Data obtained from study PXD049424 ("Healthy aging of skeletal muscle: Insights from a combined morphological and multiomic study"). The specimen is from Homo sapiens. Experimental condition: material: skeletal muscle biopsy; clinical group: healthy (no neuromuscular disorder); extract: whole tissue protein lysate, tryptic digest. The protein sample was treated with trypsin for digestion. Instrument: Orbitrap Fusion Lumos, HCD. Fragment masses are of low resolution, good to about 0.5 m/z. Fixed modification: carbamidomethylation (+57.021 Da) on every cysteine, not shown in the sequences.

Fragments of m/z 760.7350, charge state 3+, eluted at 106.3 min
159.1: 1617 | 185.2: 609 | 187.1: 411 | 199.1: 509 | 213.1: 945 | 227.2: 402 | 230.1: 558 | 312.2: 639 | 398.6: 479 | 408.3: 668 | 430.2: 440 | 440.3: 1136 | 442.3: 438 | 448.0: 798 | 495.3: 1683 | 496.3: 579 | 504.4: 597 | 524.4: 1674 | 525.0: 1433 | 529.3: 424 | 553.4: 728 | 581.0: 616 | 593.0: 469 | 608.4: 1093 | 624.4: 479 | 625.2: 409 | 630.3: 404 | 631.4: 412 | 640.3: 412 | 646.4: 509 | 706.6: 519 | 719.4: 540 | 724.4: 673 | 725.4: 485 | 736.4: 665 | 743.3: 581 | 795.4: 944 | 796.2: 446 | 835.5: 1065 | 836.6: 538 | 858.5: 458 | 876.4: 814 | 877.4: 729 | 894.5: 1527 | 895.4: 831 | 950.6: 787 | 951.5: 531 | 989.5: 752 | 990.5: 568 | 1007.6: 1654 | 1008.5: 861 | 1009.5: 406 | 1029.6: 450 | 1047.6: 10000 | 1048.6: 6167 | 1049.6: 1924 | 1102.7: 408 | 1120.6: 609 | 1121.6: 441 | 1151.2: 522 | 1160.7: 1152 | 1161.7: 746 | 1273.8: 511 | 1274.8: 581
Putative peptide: MSFSN(+0.98)GVAVLIIPDVQISFGGK 90%
Chemical formula: C104H166N24O31S
Calculated monoisotopic mass: 2279.1872 Da
Mass error: -1.7 ppm
Measured neutral mass: 2279.183 Da
Peak identities:
408.3  y4
495.3  y5
608.4  y6
736.4  y7
835.5  y8
950.6  y9
1047.6  y10
524.4  y10²⁺
1160.7  y11
581.0  y11²⁺
1273.8  y12
724.4  b7
795.4  b8
894.5  b9
1007.6  b10
1120.6  b11
187.1  y2-NH3
719.4  y7-NH3
1029.6  y10-H2O
876.4  b9-H2O
989.5  b10-H2O
496.3  y5 M+1
796.2  b8 M+1
836.6  y8 M+1
895.4  b9 M+1
951.5  y9 M+1
1008.5  b10 M+1
1048.6  y10 M+1
1121.6  b11 M+1
1161.7  y11 M+1